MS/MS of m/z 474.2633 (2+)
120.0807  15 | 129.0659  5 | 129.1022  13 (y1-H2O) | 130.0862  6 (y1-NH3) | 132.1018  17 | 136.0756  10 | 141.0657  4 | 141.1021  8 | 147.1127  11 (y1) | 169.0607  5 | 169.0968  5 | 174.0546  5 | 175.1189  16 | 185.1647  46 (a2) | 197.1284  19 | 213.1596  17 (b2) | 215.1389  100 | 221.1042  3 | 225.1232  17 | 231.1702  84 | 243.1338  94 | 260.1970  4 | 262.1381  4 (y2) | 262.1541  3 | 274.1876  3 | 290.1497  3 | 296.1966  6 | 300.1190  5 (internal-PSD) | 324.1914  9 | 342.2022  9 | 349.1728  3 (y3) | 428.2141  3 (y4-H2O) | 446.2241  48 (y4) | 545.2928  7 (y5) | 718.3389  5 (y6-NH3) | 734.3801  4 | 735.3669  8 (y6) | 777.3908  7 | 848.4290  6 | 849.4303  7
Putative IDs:
1. LVW[Trp->Kynurenin]VPSDK, probability 90%
PTMs: oxidation to kynurenine on W3
Elemental formula: C44H70N10O13
Explained intensity: 27%
Source protein: Myosin-9 (MYH9, P35579)
Position in protein: 31-38
Protein's organism: Homo sapiens

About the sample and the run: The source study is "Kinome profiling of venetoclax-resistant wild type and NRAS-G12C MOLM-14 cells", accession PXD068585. Origin (species): Homo sapiens. Sample details: strain: MOLM-14; material: cells; genotype: NRAS G12C; extract: multiplexed kinase inhibitor bead enrichment. For digestion, trypsin was used. For these measurements the instrument was Q Exactive HF and fragmentation was done by HCD.